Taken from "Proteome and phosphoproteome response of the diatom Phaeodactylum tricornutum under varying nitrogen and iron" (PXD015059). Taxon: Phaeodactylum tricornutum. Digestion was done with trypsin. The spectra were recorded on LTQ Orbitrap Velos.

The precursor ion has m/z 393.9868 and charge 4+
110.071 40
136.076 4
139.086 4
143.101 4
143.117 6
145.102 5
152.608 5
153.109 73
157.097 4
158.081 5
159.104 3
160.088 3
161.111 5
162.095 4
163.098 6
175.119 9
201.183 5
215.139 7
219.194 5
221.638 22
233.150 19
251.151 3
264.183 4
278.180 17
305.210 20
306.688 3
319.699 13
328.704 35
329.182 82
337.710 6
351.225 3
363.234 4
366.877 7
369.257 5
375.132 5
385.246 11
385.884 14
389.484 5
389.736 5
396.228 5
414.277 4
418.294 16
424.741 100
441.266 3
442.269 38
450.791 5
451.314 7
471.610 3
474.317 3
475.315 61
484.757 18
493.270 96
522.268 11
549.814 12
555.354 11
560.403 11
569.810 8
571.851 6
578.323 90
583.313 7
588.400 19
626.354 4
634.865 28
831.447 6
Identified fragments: 110.071 (immonium H) | 136.076 (immonium Y) | 175.119 (y1) | 251.151 (int(LH)) | 305.210 (intact tag) | 329.182 (y8+++) | 351.225 (b7+++) | 363.234 (b4++) | 366.877 (y9+++) | 385.884 (y10+++) | 389.484 (precursor-H2O++++) | 389.736 (precursor-NH3++++) | 396.228 (y6++) | 418.294 (b1) | 424.741 (y7++) | 475.315 (b2) | 484.757 (y8-NH3++) | 493.270 (y8++) | 522.268 (y4) | 549.814 (y9++) | 560.403 (a3) | 569.810 (y10-NH3++) | 578.323 (y10++) | 588.400 (b3) | 831.447 (y7-NH3)
Hits:
#1 [iTRAQ8plex]-LGLHGLRPSYR (99%)
Elemental formula: C64[13C]7H117N22[15N]O17 | Explained intensity: 62% | Cleavages seen: 7 of 10 | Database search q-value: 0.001 | Protein match: ADP-ribosylation factor (Arf1, B7FR50) | Residues: 143-153 | Observed mass: 1571.918 Da